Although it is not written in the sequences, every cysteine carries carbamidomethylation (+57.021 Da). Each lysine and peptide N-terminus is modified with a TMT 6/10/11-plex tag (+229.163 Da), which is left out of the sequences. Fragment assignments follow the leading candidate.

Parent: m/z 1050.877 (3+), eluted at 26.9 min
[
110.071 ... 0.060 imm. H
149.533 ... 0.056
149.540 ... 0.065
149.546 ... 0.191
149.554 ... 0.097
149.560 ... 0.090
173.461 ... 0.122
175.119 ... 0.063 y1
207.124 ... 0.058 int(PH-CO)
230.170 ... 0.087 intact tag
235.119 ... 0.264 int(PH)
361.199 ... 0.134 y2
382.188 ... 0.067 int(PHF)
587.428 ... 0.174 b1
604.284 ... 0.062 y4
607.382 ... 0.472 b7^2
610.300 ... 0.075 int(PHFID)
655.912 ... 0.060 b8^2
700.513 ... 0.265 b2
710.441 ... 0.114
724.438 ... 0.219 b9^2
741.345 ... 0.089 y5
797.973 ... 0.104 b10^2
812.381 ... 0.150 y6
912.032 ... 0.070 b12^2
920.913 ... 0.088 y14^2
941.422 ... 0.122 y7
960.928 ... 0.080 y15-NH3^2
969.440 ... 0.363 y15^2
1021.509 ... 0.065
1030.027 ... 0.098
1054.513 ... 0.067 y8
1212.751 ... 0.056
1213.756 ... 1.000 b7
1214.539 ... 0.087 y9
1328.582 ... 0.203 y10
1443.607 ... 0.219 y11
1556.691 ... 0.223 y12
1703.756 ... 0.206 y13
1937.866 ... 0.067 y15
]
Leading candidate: KIPSITDPHFIDNCIEAHNEWR, probability 0.99
Explained intensity: 84%; Bonds covered: 16 of 21; Species: Homo sapiens; Cleavage: one end was not made by the enzyme; Residues the ladder does not order: P3-D7, N19-E20

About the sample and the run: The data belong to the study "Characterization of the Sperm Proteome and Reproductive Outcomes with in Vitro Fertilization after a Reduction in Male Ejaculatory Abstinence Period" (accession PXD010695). Species of origin: Homo sapiens. Recorded for this sample: material: sperm from semen; clinical group: normal. The digesting enzyme was trypsin. Fragment spectra were generated by HCD and measured on Orbitrap Fusion.